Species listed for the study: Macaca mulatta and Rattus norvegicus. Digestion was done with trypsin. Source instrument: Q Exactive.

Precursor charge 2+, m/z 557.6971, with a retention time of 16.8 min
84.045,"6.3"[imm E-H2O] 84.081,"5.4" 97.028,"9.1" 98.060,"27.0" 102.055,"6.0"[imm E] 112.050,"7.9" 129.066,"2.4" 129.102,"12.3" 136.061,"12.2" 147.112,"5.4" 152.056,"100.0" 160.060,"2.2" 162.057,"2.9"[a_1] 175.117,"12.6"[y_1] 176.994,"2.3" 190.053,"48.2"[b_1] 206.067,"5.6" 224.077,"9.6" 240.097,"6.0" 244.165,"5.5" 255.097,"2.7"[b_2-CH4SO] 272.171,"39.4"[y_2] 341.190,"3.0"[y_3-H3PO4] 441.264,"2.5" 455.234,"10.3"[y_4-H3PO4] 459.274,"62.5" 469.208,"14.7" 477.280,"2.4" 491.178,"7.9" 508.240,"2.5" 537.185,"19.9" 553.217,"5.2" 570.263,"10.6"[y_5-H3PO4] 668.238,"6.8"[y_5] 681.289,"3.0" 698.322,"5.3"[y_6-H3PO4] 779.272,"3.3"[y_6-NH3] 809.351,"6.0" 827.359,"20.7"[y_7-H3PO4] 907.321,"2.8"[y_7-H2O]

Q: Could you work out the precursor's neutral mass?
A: The value is 1113.380 Da, the product of (m/z − 1.00728) and 2.

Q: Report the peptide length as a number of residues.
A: It has 8 residues.

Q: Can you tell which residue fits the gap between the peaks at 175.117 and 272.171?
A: It works out to 97.054, which fits proline (P) (residue mass 97.053).

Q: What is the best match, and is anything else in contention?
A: {"[Acetyl]-M[Oxidation]EQDNS[Phospho]PR": "99%"}